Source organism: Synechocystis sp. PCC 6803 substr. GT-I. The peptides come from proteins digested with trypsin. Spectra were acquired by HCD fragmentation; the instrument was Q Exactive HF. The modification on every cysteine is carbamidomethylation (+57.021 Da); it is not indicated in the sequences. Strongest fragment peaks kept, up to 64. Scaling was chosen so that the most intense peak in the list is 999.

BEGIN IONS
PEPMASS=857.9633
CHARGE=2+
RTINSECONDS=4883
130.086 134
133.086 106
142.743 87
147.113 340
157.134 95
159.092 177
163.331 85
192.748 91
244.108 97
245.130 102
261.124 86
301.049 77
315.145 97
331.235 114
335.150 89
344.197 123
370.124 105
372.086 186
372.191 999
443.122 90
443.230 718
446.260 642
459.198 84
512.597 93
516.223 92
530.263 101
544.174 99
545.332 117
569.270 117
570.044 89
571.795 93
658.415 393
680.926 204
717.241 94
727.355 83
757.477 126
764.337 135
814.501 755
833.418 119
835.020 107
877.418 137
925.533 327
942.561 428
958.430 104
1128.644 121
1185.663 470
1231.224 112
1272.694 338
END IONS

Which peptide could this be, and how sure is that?
(pyro)-QFIASGWQGVLVDALK
Match confidence: 99%

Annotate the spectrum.
147.113 (y1), 331.235 (y3), 446.260 (y4), 545.332 (y5), 658.415 (y6), 757.477 (y7), 814.501 (y8), 942.561 (y9), 1128.644 (y10), 1185.663 (y11), 1272.694 (y12), 372.191 (b3), 443.230 (b4), 530.263 (b5), 958.430 (b9), 130.086 (y1-NH3), 925.533 (y9-NH3), 569.270 (b6-H2O), 344.197 (a3), 244.108 (GW internal), 315.145 (WQ internal), 459.198 (SGWQ internal), 159.092 (imm. W)

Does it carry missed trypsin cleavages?
None present.

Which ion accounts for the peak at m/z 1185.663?
The peak at m/z 1185.663 comes from y11, that is, the last 11 residues (GWQGVLVDALK), charge 1+.

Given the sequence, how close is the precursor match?
The error is +1.8 ppm relative to the theoretical m/z of 857.9618.